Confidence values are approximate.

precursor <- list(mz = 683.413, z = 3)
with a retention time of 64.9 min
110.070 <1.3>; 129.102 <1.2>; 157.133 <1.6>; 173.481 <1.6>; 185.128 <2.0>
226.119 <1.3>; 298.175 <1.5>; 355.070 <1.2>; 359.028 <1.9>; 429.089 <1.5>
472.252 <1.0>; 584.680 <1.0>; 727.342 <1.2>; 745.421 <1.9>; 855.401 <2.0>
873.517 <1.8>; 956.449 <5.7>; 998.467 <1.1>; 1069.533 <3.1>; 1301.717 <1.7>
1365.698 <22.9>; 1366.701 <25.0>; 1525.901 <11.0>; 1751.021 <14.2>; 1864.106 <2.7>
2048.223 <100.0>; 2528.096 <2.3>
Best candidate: ALLPQPKNLTVKETNRLL (90%)
Modified residues: none
Formula: C92H162N26O26
Calculated monoisotopic mass: 2047.2154 Da
Explained intensity: 63%
Backbone bonds with an ion: 5 of 17
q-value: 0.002
Source protein: Proline-rich protein PRCC (PRCC, Q92733)
Location: 182-199
Residues whose order the peaks leave open: A1-L2, P4-Q5, P6-V11, E13-L18
Matched peaks:
  2048.22 prec
  1751.02 y15
  1525.90 y13
  1864.11 y16
  185.13 b2
  745.42 y6
  873.52 y7
  157.13 a2

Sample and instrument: The biological source of the sample is Homo sapiens. Sample conditions: run type: fraction series; strain: SK-N-MC expressing HLA-A*02:01; material: cells; health: Ewing sarcoma; treatment: untreated; extract: HLA class I peptides (bb7.2 immunoprecipitation); fraction: 5. Protease digestion: not performed. Instrument used: Orbitrap Fusion.